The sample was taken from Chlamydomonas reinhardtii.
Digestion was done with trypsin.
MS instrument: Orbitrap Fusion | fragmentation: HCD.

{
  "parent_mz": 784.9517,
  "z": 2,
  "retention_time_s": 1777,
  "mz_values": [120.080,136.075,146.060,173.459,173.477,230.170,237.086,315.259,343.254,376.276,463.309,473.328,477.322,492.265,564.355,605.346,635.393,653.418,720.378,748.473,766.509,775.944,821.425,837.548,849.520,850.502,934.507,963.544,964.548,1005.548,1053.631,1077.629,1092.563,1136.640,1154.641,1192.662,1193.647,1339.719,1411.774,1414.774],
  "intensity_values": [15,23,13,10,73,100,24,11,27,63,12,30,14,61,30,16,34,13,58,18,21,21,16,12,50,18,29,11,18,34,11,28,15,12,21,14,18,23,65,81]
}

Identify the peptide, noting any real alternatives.
(tmt)-FDLN(deam)TLASTK(tmt)
Certainty: almost certain
Competing matches: none close

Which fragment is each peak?
376.28 is y1 | 477.32 is y2 | 564.36 is y3 | 635.39 is y4 | 748.47 is y5 | 849.52 is y6 | 964.55 is y7 | 1077.63 is y8 | 1192.66 is y9 | 492.27 is b2 | 605.35 is b3 | 720.38 is b4 | 821.43 is b5 | 934.51 is b6 | 1005.55 is b7 | 1092.56 is b8 | 775.94 is p-H2O++ | 120.08 is imm F | 230.17 is whole tag

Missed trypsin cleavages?
Zero.

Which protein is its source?
Oxygen-evolving enhancer protein 3, chloroplastic (PSBQ, P12852), residues 137 to 146.

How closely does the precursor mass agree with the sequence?
m/z calculated: 784.9504. Resulting error: +1.6 ppm.

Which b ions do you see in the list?
b2, b3, b4, b5, b6, b7 and b8.